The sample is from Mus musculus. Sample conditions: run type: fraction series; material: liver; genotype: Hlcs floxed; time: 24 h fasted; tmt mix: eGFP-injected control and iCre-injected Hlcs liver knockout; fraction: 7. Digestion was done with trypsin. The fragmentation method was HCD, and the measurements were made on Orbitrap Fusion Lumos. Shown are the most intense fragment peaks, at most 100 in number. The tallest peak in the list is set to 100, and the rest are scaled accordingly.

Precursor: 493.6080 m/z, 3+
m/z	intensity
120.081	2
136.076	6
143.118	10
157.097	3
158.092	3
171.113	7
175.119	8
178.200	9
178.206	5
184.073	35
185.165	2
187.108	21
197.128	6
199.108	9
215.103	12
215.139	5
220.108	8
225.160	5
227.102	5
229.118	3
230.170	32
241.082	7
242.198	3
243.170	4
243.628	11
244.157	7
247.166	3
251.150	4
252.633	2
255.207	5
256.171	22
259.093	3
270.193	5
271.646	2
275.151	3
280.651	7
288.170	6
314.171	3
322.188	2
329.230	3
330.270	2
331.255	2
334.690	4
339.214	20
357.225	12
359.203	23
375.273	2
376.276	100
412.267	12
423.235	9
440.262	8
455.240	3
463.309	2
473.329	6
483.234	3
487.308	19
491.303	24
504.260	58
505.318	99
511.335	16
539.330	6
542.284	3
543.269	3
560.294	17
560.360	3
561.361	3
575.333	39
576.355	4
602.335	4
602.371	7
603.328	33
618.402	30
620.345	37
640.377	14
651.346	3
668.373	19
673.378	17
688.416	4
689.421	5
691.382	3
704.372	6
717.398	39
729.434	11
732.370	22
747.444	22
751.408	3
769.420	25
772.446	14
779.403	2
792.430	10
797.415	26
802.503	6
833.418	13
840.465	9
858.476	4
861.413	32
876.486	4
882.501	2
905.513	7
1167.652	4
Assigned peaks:
376.28: y1 +K[TMT6plex]
505.32: y2 +E
618.40: y3 +L
747.44: y4 +E
876.49: y5 +E
270.19: b2 +RI
357.23: b3 +S
504.26: b4 +M[Oxidation]
252.63: b4++
603.33: b5 +V
732.37: b6 +E
861.41: b7 +E
487.31: y2-H2O
244.16: y2-H2O++
729.43: y4-H2O
858.48: y5-H2O
339.21: b3-H2O
440.26: b4-CH4SO
243.63: b4-H2O++
539.33: b5-CH4SO
668.37: b6-CH4SO
797.42: b7-CH4SO
543.27: b9-H2O++
242.20: a2
329.23: a3
575.33: a5
704.37: a6
833.42: a7
229.12: int. VE
241.08: int. EE-H2O
259.09: int. EE
230.17: intact tag
Possible peptides:
- RISM[Oxidation]VEELEK[TMT6plex] 99%
Mods: oxidation on M4 and a TMT 6/10/11-plex tag on K10
Theoretical neutral mass: 1477.8013 Da
Intensity explained: 54%
Bond coverage: 8 of 9
From protein: Lysine--tRNA ligase (Kars1, Q99MN1)
Protein positions: 391-400
Taxon: Mus musculus
Precursor neutral mass: 1477.802 Da